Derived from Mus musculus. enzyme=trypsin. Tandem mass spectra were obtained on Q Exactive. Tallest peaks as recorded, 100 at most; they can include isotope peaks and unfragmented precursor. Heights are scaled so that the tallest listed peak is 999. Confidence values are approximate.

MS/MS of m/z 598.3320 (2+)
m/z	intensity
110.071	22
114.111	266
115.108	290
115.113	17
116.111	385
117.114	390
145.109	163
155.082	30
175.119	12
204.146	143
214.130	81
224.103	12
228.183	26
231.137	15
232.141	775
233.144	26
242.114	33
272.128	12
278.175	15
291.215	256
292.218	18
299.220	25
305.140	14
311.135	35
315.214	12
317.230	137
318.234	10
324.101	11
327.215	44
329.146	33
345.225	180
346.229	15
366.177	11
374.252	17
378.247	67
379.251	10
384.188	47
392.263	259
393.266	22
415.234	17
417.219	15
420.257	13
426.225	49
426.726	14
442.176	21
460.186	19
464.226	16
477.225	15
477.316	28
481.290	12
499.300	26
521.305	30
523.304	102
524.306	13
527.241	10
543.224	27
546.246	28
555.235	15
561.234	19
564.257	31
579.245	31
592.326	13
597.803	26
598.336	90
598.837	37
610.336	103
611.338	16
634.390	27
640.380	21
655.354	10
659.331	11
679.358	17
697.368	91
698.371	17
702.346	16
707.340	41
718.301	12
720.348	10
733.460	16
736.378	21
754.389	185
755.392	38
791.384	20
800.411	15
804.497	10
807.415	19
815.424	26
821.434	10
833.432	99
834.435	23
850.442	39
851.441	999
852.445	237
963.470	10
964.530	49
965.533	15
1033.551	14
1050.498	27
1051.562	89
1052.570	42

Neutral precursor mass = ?
M = (m/z − 1.00728) × 2 = 1194.649 Da.

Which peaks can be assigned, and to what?
291.215 (y1 +K(itraq4)), 392.263 (y2 +T), 523.304 (y3 +M), 610.336 (y4 +S), 697.368 (y5 +S), 754.389 (y6 +G), 851.441 (y7 +P), 426.225 (y7(2+)), 964.530 (y8 +I), 232.141 (b1 +(itraq4)-S), 345.225 (b2 +I), 499.300 (b4 +PG), 374.252 (y2-H2O), 592.326 (y4-H2O), 679.358 (y5-H2O), 736.378 (y6-H2O), 833.432 (y7-H2O), 417.219 (y7-H2O(2+)), 327.215 (b2-H2O), 481.290 (b4-H2O), 655.354 (b6-H2O), 204.146 (a1), 317.230 (a2), 598.336 (precursor(2+)), 155.082 (internal PG), 224.103 (internal PGS-H2O), 242.114 (internal PGS), 329.146 (internal PGSS), 460.186 (internal PGSSM), 561.234 (internal PGSSMT), 145.109 (cleaved tag), 114.111 (reporter ion), 115.108 (reporter ion), 115.113 (reporter ion), 116.111 (reporter ion), 117.114 (reporter ion), 233.144 (b1+i), 292.218 (y1+i), 318.234 (a2+i), 346.229 (b2+i), 393.266 (y2+i), 426.726 (y7(2+)+i), 524.306 (y3+i), 598.837 (precursor(2+)+i), 611.338 (y4+i), 698.371 (y5+i), 755.392 (y6+i), 834.435 (y7-H2O+i), 852.445 (y7+i), 965.533 (y8+i)

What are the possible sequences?
(itraq4)-SIPGSSMTK(itraq4), probability 99%

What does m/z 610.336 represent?
What appears at m/z 610.336 is y4, namely the last 4 residues (SMTK), charge 1+.

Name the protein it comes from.
Fibrous sheath CABYR-binding protein (Fscb, A1EGX6), residues 194 to 202.

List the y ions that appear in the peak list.
y1, y2, y3, y4, y5, y6, y7 and y8.

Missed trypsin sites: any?
Zero missed sites.